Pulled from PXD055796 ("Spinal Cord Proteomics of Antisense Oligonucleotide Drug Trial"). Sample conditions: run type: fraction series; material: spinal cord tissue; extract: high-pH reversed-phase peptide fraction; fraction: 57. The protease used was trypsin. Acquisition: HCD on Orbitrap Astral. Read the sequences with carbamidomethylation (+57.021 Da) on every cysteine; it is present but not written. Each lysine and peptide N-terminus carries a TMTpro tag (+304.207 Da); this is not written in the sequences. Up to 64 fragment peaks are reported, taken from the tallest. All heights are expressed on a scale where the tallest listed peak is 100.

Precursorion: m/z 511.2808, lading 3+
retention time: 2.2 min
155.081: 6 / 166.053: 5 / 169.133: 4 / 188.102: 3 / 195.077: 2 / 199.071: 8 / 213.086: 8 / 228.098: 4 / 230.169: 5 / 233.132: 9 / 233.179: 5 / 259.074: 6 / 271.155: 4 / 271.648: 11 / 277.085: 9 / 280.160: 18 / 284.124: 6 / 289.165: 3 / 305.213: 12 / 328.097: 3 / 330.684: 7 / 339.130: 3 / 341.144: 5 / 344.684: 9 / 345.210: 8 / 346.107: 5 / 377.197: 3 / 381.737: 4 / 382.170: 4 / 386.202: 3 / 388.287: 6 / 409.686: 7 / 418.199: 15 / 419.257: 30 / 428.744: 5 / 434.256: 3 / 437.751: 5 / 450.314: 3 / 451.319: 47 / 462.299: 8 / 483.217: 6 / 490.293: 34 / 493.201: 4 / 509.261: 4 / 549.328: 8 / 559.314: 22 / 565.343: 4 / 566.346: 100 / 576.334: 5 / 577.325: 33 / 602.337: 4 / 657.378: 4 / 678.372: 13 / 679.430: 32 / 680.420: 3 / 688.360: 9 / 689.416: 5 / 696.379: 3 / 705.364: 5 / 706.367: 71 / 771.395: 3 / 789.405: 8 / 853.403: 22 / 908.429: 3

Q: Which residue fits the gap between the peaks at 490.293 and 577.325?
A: The gap amounts to 87.032; the matching residue is serine (S) at residue mass 87.032.

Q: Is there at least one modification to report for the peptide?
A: Yes, the peptide carries oxidation on M5.

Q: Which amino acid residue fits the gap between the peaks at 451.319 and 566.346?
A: The gap equals 115.027 and corresponds to aspartate (D), which has a residue mass of 115.027.

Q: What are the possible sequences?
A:
- NASEM[+15.9949]IDK (firm)

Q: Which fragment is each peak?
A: 259.07 internal EM[+15.9949]-H2O; 277.09 internal EM[+15.9949]; 305.21 tag ion; 419.26 b1; 451.32 y1; 462.30 a2; 490.29 b2; 549.33 a3; 559.31 b3-H2O; 566.35 y2; 577.33 b3; 678.37 a4; 679.43 y3; 688.36 b4-H2O; 706.37 b4; 789.41 b5-CH4SO; 853.40 b5

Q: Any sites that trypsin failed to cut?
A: No site was missed.